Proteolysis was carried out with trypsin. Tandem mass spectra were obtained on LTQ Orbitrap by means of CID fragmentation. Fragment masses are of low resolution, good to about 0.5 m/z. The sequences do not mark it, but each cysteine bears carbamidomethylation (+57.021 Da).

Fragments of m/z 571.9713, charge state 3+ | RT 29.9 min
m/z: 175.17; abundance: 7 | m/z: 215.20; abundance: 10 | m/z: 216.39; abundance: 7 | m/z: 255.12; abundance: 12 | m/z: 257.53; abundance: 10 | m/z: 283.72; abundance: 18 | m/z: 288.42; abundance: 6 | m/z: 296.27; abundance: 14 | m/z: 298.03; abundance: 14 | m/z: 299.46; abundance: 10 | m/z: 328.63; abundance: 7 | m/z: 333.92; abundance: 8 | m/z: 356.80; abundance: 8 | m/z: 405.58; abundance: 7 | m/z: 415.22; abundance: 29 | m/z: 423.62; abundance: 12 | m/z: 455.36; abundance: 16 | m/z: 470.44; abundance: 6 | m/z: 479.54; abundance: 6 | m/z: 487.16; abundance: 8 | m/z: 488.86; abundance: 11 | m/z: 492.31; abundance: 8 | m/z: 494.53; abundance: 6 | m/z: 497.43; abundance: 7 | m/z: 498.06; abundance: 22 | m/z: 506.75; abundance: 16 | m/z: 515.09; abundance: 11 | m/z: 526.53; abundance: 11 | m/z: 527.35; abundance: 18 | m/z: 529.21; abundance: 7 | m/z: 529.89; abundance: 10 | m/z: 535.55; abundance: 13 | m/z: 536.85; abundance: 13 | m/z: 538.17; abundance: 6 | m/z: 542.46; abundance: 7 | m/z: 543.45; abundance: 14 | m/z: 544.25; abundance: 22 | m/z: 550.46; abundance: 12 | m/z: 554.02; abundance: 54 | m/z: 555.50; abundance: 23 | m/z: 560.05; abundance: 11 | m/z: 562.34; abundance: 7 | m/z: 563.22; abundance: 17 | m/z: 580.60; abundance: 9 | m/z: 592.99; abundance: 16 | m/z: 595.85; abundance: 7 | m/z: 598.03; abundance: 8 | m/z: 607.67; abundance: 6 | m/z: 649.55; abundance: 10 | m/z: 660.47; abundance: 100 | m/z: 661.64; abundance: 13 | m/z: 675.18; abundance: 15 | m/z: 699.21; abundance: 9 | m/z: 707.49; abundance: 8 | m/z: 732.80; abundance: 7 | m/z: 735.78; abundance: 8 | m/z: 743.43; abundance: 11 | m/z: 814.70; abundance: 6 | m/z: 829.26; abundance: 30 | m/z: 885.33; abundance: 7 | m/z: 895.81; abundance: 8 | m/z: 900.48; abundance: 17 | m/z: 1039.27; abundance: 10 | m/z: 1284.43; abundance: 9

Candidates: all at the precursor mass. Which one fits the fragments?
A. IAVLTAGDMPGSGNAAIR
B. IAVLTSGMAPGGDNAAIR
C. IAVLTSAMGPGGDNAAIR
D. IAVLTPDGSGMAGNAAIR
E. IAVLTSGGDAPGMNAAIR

E, that is, IAVLTSGGDAPGMNAAIR. The number of matched b and y ions is 8 for A, 8 for B, 8 for C, 9 for D and 17 for E.

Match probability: 99%
Explained peaks: y1 175.17 | y5 544.25 | y6 675.18 | y8 829.26 | y8++ 415.22 | y9 900.48 | y11++ 536.85 | b5 498.06 | b8 699.21 | b10 885.33 | b12 1039.27 | b14 1284.43